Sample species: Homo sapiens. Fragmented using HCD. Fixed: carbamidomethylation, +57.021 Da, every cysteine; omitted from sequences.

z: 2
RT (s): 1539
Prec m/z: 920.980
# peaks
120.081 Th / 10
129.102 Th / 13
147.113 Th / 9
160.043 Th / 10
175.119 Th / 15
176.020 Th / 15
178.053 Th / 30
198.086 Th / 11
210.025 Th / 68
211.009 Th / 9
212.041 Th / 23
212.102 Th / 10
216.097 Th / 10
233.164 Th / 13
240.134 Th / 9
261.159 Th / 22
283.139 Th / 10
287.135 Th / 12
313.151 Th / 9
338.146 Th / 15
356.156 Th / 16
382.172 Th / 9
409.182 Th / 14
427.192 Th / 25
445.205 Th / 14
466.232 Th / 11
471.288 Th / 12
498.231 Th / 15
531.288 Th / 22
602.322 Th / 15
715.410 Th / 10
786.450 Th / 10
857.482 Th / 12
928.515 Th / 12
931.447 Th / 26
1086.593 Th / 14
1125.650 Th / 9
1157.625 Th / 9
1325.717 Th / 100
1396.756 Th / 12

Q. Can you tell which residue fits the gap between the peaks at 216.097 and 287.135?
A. Measured gap 71.038 versus residue mass 71.037: a match to alanine (A).

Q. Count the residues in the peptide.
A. 22 residues.

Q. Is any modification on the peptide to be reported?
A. No, nothing to report.

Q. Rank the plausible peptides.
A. ASGASAAPAASAAAALAPSATR - 0.99

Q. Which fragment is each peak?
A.
y1	175.119
y5	531.288
y6	602.322
y7	715.410
y8	786.450
y9	857.482
y10	928.515
y12	1086.593
y13	1157.625
y15	1325.717
y16	1396.756
b3	216.097
b4	287.135
b6	445.205
b3-H2O	198.086
b5-H2O	356.156
b6-H2O	427.192
b7-H2O	498.231
AAP internal	240.134